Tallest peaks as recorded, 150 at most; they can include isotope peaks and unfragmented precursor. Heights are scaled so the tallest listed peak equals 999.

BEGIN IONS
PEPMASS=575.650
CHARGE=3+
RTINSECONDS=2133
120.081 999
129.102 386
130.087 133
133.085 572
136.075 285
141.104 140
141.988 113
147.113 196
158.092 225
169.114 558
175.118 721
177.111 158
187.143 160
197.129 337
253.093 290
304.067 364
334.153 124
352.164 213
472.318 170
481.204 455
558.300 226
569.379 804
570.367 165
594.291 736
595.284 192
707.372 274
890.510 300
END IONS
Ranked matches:
  HDVELLQSSFPAILR 0.99
PTMs: none | Calculated mass: 1723.9257 Da | Matched intensity: 57% | Bonds covered: 9 of 14
Peak annotations:
120.081,imm. F
158.092,y1-NH3
175.118,y1
253.093,b2
334.153,b3-H2O
352.164,b3
472.318,y4
481.204,b4
569.379,y5
594.291,b5
707.372,b6
890.510,y8

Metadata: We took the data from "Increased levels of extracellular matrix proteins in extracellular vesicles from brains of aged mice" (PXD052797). Source species: Mus musculus. The sample: strain: C57BL/6J; material: brain extracellular vesicles. Enzymatic digestion was performed using trypsin. Spectra from Q Exactive HF.